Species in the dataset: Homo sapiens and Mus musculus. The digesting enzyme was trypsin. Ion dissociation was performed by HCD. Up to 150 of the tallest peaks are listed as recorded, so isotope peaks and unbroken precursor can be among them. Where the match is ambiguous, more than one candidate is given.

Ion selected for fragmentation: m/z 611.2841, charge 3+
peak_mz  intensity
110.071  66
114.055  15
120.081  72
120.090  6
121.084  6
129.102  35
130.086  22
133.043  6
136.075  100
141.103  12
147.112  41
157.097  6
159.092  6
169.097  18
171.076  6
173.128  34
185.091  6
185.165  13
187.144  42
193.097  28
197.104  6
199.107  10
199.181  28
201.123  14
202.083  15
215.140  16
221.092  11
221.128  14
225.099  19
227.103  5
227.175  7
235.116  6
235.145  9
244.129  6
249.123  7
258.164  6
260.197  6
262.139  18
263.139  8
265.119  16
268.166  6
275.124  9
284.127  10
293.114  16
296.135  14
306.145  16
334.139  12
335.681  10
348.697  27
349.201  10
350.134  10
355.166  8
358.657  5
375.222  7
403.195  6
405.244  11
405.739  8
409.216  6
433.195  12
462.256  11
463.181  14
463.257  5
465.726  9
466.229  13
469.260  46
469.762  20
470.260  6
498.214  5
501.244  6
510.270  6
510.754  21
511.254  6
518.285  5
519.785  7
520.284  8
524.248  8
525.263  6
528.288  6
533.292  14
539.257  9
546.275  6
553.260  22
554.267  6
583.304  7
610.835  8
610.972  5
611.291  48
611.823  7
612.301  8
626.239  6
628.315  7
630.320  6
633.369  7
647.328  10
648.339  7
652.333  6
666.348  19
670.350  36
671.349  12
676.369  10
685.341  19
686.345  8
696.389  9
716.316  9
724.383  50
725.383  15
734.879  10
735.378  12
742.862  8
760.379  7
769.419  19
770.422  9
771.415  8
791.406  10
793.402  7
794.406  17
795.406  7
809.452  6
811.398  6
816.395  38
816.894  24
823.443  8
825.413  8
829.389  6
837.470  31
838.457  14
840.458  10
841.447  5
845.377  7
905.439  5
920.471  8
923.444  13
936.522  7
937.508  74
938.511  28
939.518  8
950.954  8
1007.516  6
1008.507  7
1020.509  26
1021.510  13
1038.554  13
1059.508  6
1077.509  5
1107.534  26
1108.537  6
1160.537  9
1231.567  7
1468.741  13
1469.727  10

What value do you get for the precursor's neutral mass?
1830.830 Da, i.e. (m/z − 1.00728) × 3.

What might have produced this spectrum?
[+42.0106]-AGYEYVSPEQLSGFDK
Assignment confidence: firm

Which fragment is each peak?
114.055 is b1 | 120.081 is Imm-F | 121.084 is Imm-F isotope | 129.102 is y1-H2O | 130.086 is y1-NH3 | 136.075 is Imm-Y | 147.112 is y1 | 171.076 is b2 | 244.129 is y2-H2O | 262.139 is y2 | 306.145 is a3 | 334.139 is b3 | 350.134 is internal-GYE | 409.216 is y3 | 463.181 is b4 | 466.229 is y4 | 510.754 is y9 2+ | 511.254 is y9 2+ isotope | 553.260 is y5 | 554.267 is y5 isotope | 612.301 is internal-PEQLSG | 626.239 is b5 | 648.339 is y6-H2O | 666.348 is y6 | 685.341 is y12 2+ | 794.406 is y7 | 795.406 is y7 isotope | 905.439 is y8-H2O | 923.444 is y8 | 1020.509 is y9 | 1021.510 is y9 isotope | 1107.534 is y10 | 1108.537 is y10 isotope
Probable second peptide in the scan: LLSHC[+57.0215]LLVTLASHHPADFTPAVHASLDK (5+, m/z 610.92): 227.175 is b2 | 375.222 is y3 | 462.256 is y4 | 533.292 is y5 | 670.350 is y6 | 724.383 is b6 | 769.419 is y7 | 837.470 is b7 | 840.458 is y8 | 937.508 is y9 | 1038.554 is y10 | 1468.741 is y14